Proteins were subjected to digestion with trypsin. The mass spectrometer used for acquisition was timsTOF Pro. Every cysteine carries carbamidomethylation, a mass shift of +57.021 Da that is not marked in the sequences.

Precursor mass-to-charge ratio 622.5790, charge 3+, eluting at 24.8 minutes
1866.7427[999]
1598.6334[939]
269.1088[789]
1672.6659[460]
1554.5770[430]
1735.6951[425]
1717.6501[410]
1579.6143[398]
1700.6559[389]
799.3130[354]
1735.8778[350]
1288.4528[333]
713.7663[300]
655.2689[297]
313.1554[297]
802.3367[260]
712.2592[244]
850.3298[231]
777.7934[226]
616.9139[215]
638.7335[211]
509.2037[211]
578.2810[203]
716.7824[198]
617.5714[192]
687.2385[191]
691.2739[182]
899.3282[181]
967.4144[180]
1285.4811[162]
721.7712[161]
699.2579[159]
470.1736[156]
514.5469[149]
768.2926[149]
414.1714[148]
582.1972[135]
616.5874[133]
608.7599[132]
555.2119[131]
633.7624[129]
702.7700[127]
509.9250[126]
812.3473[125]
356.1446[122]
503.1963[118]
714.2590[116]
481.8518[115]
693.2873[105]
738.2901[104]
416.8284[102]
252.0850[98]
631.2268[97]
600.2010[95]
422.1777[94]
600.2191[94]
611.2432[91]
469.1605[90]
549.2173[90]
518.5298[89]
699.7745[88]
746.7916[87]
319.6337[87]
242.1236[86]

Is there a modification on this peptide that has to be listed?
No, there is none to report.

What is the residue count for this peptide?
Length: 15 residues.

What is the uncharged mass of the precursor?
It comes to 1864.715 Da, via (m/z − 1.00728) × 3.

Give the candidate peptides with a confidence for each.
{"MHSEDSPDHHDHQFF": "secure, 99%"}

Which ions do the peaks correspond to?
269.11 -> b2 | 313.16 -> y2 | 356.14 -> b3 | 578.28 -> y4 | 582.20 -> b5-H2O | 600.20 -> b5 | 616.59 -> precursor-H2O(3+) | 616.91 -> precursor-NH3(3+) | 633.76 -> y10(2+) | 687.24 -> b6 | 691.27 -> y11(2+) | 693.29 -> y5 | 746.79 -> y12-H2O(2+) | 768.29 -> b13-H2O(2+) | 799.31 -> y13(2+) | 812.35 -> y6-H2O | 899.33 -> b8 | 967.41 -> y7 | 1288.45 -> b11 | 1579.61 -> y13-H2O | 1700.66 -> b14 | 1717.65 -> y14-NH3

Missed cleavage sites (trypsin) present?
No site was missed.

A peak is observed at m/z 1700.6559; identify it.
You are looking at b14 at m/z 1700.6559, which corresponds to the first 14 residues (MHSEDSPDHHDHQF), charge 1+.

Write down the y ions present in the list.
y2, y4, y5, y7, y10, y11 and y13.

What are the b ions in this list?
b2, b3, b5, b6, b8, b11 and b14.